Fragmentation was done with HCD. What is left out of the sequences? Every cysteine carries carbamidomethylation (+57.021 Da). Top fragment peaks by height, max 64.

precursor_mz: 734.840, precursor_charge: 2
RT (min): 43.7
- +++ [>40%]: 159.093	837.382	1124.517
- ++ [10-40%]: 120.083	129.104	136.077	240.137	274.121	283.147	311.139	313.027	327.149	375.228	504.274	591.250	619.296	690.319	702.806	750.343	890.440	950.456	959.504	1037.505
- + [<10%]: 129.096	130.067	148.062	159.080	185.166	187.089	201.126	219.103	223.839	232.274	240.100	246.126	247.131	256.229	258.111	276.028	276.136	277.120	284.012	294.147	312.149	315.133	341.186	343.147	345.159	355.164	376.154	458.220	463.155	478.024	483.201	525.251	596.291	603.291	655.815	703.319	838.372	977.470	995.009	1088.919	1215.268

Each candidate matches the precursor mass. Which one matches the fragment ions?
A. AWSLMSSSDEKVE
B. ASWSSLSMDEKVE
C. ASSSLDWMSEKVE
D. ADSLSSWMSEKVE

B, namely ASWSSLSMDEKVE. A count of matched b and y ions gives 7 for A, 10 for B, 4 for C and 4 for D.

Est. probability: 0.99
Fragment assignments: y1 (148.062) | y2 (247.131) | y3 (375.228) | y4 (504.274) | y5 (619.296) | y6 (750.343) | y7 (837.382) | y8 (950.456) | y9 (1037.505) | y10 (1124.517) | y11++ (655.815) | b2 (159.080) | b3 (345.159) | y12-H2O++ (690.319) | b3-H2O (327.149) | int. SL (201.126) | int. SW-CO (246.126) | int. SW (274.121) | int. SMDE (463.155) | immonium W (159.093)